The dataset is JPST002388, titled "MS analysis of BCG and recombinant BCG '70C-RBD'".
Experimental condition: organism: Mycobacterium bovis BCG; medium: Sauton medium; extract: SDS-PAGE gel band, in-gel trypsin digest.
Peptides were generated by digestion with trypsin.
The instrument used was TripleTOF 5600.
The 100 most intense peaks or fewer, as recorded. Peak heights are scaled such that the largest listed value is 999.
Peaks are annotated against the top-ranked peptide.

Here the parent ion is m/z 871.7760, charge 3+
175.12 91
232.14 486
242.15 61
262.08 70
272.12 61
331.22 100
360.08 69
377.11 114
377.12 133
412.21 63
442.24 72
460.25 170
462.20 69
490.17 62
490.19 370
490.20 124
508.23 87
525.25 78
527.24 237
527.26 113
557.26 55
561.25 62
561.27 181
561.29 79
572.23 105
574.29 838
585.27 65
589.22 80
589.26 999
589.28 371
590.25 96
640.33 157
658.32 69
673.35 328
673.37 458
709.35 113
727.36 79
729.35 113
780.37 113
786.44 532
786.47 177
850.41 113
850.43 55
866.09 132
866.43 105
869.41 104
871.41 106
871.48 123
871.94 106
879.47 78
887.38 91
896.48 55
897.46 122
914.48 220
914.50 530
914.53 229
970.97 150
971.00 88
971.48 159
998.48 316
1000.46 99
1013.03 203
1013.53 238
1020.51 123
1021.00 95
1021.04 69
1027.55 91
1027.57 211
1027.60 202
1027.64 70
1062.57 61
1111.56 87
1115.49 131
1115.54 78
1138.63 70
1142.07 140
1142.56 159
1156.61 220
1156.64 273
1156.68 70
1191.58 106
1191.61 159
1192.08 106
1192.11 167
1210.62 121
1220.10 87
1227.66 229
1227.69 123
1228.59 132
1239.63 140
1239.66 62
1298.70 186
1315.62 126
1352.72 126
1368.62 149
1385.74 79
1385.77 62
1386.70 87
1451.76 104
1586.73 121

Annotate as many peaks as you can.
{"175.12": "y1 +R", "232.14": "y2 +G", "331.22": "y3 +V", "460.25": "y4 +E", "574.29": "y5 +N", "673.37": "y6 +V", "786.44": "y7 +L", "914.50": "y8 +Q", "1027.60": "y9 +I", "1156.64": "y10 +E", "1227.66": "y11 +A", "1298.70": "y12 +A", "1385.74": "y13 +S", "1013.03": "y19^2", "1062.57": "y20^2 +V", "262.08": "b2 +NM(+15.99)", "377.12": "b3 +D", "490.20": "b4 +L", "589.26": "b5 +V", "887.38": "b8 +PSN", "1000.46": "b9 +I", "1115.49": "b10 +D", "1228.59": "b11 +L", "1315.62": "b12 +S", "1386.70": "b13 +A", "1586.73": "b15 +AE", "442.24": "y4-18", "557.26": "y5-17", "896.48": "y8-18", "897.46": "y8-17", "1138.63": "y10-18", "360.08": "b3-17", "572.23": "b5-17", "709.35": "b7-64", "869.41": "b8-18", "1210.62": "b11-18", "1368.62": "b13-18", "462.20": "a4", "561.27": "a5", "866.09": "precursor-17^3", "242.15": "int(IQ)", "272.12": "int(AAE)", "412.21": "int(PSNI)", "527.24": "int(PSNID)", "640.33": "int(PSNIDL)", "590.25": "b5 13C", "866.43": "precursor-17^3 13C", "1013.53": "y19^2 13C"}

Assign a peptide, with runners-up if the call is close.
NM(+15.99)DLVPSNIDLSAAEIQLVNEVGR 0.99